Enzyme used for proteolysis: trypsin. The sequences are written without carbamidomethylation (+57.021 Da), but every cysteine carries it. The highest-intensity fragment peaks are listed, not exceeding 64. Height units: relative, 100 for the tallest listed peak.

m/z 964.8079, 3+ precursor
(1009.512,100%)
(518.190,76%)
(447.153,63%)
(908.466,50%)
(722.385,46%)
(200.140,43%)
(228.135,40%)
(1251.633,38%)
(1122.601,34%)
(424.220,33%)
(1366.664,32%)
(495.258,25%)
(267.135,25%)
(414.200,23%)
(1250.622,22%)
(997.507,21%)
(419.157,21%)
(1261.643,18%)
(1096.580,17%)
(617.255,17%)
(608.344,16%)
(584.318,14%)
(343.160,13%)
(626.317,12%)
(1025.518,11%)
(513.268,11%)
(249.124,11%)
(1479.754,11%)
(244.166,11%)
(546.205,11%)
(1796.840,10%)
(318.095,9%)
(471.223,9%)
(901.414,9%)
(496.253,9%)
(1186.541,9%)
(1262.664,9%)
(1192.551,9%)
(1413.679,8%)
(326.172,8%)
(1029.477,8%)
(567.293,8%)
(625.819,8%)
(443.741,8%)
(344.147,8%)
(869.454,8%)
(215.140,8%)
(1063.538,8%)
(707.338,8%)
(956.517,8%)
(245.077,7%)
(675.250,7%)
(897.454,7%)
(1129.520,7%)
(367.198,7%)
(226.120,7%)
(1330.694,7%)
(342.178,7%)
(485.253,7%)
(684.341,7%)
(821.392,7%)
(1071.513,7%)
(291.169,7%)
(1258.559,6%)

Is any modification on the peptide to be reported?
No, none to report.

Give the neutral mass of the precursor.
2891.402 Da [(m/z − 1.00728) × 3].

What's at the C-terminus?
K, that is, lysine.

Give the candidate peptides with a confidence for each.
NLDAVKNNQVSDDLDEITWNLAGGYK 99%

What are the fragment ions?
200.140  a2
215.140  int IT
228.135  b2
245.077  int DE
318.095  int SDD
342.178  int NQV
343.160  b3
344.147  int DDL
367.198  y3
414.200  b4
424.220  y4
485.253  int WNLA
495.258  y5
496.253  y9-H2O^2
513.268  b5
608.344  y6
626.317  y11^2
707.338  b13^2
722.385  y7
821.392  b15^2
869.454  b8
908.466  y8
997.507  b9
1009.512  y9
1096.580  b10
1122.601  y10
1251.633  y11
1366.664  y12
1479.754  y13
1796.840  y16

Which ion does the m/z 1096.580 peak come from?
The m/z 1096.580 peak is b10, meaning the first 10 residues (NLDAVKNNQV), charge 1+.

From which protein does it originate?
Staphyloferrin B ABC transporter substrate-binding protein SirA (sirA, A0AAP6WSD9), residues 285 to 310 (not unique: other genes encoding it, 1).